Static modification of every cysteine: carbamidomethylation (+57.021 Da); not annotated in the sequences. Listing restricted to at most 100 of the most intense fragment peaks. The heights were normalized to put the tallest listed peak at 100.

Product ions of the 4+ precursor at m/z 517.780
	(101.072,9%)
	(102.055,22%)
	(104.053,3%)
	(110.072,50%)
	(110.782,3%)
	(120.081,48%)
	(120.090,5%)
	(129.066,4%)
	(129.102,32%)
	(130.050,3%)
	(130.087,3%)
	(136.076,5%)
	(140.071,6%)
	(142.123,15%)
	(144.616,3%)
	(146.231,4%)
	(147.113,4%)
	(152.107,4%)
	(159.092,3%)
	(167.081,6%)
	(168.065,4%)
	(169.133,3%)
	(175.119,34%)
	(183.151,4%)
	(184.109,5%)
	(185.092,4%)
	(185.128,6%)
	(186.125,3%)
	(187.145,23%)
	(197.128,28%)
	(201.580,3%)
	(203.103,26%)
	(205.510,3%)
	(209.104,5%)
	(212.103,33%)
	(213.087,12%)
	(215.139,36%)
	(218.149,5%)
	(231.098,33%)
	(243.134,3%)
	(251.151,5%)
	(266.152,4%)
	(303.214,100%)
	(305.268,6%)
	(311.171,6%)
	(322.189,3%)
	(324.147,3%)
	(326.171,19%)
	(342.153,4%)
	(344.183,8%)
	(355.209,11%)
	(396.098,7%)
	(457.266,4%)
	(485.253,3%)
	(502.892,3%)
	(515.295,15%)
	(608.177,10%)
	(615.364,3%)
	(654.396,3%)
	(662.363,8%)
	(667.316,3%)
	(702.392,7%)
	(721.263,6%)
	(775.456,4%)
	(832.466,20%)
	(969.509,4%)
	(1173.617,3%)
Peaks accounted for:
| m/z | ion |
|---|---|
| 175.119 | y1 |
| 303.214 | y2 |
| 515.295 | y4 |
| 662.363 | y5 |
| 832.466 | y7 |
| 1173.617 | y10 |
| 215.139 | b2 |
| 344.183 | b3 |
| 457.266 | b4 |
| 197.128 | b2-H2O |
| 326.171 | b3-H2O |
| 187.145 | a2 |
| 184.109 | int(PN-CO) |
| 185.092 | int(PD-CO) |
| 203.103 | int(TE-CO) |
| 212.103 | int(PN) |
| 213.087 | int(PD) |
| 231.098 | int(TE) |
| 243.134 | int(EL) |
| 311.171 | int(PNV) |
| 101.072 | imm Q |
| 102.055 | imm E |
| 110.072 | imm H |
| 120.081 | imm F |
Leading candidate: ITELPNVQGFHGIFPDKR [firm]
Formula: C95H146N26O26
Calculated monoisotopic mass: 2067.0902 Da
Matched intensity: 71%
Bonds covered: 9 of 17
From protein: Nitrous-oxide reductase (nosZ, Q59105)
Observed mass: 2067.091 Da
Stretches of unproven order: I1-T2, P5-Q8, G9-H11, G12-I13, P15-D16

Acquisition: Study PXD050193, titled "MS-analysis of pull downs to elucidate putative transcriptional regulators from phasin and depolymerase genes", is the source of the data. Material from Cupriavidus necator H16 was analysed. Sample conditions: strain: Re2058/pCB113 (derived from H16); material: promoter pull-down eluate from crude protein extract; medium: mineral salts medium with canola oil and urea; treatment: promoter DNA pull-down. Cleavage enzyme: trypsin. The experiment used Q Exactive HF as its mass spectrometer. Note that fragments of known charge are reported as if singly charged.